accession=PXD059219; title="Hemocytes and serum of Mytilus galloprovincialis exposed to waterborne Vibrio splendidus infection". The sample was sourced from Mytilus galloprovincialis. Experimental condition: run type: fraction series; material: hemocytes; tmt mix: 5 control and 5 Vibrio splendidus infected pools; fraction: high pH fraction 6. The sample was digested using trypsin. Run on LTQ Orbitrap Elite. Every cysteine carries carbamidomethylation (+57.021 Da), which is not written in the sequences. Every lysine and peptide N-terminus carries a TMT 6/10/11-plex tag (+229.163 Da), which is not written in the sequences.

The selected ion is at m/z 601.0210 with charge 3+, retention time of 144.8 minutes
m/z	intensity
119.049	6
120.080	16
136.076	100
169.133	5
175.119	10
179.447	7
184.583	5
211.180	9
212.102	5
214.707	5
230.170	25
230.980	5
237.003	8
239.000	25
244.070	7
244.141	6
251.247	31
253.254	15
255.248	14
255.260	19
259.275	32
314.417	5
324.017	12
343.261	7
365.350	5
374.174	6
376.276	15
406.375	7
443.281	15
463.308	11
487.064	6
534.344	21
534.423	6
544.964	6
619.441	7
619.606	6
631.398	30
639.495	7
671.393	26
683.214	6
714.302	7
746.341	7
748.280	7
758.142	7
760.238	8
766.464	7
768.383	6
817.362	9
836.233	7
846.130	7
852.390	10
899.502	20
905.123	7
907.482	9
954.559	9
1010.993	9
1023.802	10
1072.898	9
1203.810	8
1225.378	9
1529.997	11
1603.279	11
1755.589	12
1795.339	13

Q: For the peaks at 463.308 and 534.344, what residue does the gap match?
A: The gap equals 71.036 and corresponds to alanine (A), which has a residue mass of 71.037.

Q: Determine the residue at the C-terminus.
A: Lysine [K].

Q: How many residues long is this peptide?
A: Peptide length = 13 residues.

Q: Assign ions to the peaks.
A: y1 +K = 376.276, y2 +S = 463.308, y3 +A = 534.344, y4 +P = 631.398, b2 +VN = 443.281, b4 +ID = 671.393, b6 +LD = 899.502, b5-H2O = 766.464, intact tag = 230.170

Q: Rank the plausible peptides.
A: VNIDLDALSPASK, 99%

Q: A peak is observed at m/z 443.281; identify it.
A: The identity of the m/z 443.281 peak is b2: the first 2 residues (VN), charge 1+.

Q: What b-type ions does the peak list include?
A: b2, b4 and b6.